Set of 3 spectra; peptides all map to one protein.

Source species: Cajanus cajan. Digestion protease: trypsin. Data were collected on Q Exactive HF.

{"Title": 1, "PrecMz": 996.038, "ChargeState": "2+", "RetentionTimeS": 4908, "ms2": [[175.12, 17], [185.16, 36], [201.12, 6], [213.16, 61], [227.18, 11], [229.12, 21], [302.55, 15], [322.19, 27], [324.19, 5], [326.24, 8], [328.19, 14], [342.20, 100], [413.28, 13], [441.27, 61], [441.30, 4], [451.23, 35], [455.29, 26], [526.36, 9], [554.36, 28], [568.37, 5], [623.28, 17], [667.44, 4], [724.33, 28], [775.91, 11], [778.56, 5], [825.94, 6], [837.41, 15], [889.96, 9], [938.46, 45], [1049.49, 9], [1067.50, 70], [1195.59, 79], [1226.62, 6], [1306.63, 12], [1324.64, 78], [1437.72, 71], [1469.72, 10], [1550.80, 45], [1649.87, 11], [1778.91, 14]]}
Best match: IVEVLLEKETITGDEFR (0.99)
Fragment matches:
175.12 → y1
185.16 → a2
201.12 → internal VE-28
213.16 → b2
227.18 → internal LL
229.12 → internal VE
322.19 → y2
324.19 → b3-18
326.24 → internal VLL
328.19 → internal VEV
342.20 → b3
413.28 → a4
441.27 → b4
451.23 → y3
455.29 → internal EVLL
526.36 → a5
554.36 → b5
623.28 → y5
667.44 → b6
724.33 → y6
775.91 → y13^2
837.41 → y7
889.96 → y15^2
938.46 → y8
1049.49 → y9-18
1067.50 → y9
1195.59 → y10
1306.63 → y11-18
1324.64 → y11
1437.72 → y12
1550.80 → y13
1649.87 → y14
1778.91 → y15

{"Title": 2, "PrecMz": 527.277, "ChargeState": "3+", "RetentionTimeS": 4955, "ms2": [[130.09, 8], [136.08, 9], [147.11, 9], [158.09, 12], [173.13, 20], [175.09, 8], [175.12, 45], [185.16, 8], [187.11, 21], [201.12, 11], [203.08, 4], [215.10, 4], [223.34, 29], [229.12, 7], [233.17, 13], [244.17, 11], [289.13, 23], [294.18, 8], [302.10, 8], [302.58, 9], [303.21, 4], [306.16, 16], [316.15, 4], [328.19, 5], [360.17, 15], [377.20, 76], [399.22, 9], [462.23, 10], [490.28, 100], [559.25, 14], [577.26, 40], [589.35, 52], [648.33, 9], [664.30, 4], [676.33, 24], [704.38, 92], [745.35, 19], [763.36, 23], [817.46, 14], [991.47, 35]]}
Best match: KFDADVSLDVIAMR (0.99)
Fragment matches:
158.09 → y1-17
173.13 → internal SL-28
175.09 → internal AM-28
175.12 → y1
187.11 → internal VS
201.12 → internal SL
203.08 → internal AM
215.10 → internal DV
229.12 → internal LD
289.13 → b5^2
302.10 → internal DAD
306.16 → y2
316.15 → internal SLD
328.19 → internal LDV
360.17 → y3-17
377.20 → y3
399.22 → internal DVIA
462.23 → b4
490.28 → y4
559.25 → b5-18
577.26 → b5
589.35 → y5
648.33 → a6
676.33 → b6
704.38 → y6
745.35 → b7-18
763.36 → b7
817.46 → y7
991.47 → b9

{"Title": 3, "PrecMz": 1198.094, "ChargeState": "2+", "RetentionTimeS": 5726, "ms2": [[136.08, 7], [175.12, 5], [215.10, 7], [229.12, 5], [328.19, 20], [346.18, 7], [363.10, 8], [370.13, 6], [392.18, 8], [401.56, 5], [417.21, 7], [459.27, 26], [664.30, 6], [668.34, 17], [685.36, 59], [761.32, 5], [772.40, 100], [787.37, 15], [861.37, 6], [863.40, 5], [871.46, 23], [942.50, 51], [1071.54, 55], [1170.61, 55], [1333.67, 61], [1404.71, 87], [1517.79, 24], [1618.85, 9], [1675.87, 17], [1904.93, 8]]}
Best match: VDLYDNGTIAYVEAVSPELGNR (0.99)
Fragment matches:
136.08 → immonium Y
175.12 → y1
215.10 → b2
229.12 → internal DL
328.19 → b3
346.18 → y3
392.18 → internal DLY
459.27 → y4
668.34 → y6-17
685.36 → y6
772.40 → y7
871.46 → y8
942.50 → y9
1071.54 → y10
1170.61 → y11
1333.67 → y12
1404.71 → y13
1517.79 → y14
1618.85 → y15
1675.87 → y16
1904.93 → y18

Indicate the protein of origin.
AAA+ ATPase domain-containing protein (KK1_027962, A0A151S648).

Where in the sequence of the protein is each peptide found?
VDLYDNGTIAYVEAVSPELGNR (116-137), KFDADVSLDVIAMR (420-433), IVEVLLEKETITGDEFR (635-651).

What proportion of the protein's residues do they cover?
They account for 53 of the protein's 676 residues (8%).